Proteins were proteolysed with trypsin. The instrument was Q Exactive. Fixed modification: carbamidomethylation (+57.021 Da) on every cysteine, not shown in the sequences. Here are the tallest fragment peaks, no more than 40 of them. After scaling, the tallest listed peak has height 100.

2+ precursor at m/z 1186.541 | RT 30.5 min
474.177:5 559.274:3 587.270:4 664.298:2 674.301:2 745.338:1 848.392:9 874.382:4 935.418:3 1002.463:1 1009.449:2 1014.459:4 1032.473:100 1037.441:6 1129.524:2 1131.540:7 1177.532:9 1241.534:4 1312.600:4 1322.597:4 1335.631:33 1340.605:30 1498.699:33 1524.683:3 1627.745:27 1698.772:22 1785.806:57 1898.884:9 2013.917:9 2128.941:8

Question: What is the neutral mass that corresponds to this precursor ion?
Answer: First m/z − 1.00728, then × 2: 2371.067 Da.

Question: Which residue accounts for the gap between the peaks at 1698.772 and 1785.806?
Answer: Difference 87.034, in line with serine (S) (residue mass 87.032).

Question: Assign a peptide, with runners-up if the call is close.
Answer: DKDDISAEYFGVPSPSGSGSSGGR (prob. 99%)

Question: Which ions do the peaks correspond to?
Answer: {"664.298": "y8", "848.392": "y10", "935.418": "y11", "1032.473": "y12", "1131.540": "y13", "1335.631": "y15", "1498.699": "y16", "1627.745": "y17", "1698.772": "y18", "1785.806": "y19", "1898.884": "y20", "2013.917": "y21", "2128.941": "y22", "587.270": "b5", "674.301": "b6", "745.338": "b7", "874.382": "b8", "1037.441": "b9", "1241.534": "b11", "1340.605": "b12", "1524.683": "b14", "1014.459": "y12-H2O", "1322.597": "b12-H2O", "559.274": "a5", "1009.449": "a9", "1312.600": "a12", "1177.532": "precursor-H2O²⁺"}

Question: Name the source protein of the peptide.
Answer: At2g20550 (At2g20550, Q9SIL4), residues 66 to 89; number of other genes with the same peptide: 2.

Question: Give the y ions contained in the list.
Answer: y8, y10, y11, y12, y13, y15, y16, y17, y18, y19, y20, y21 and y22.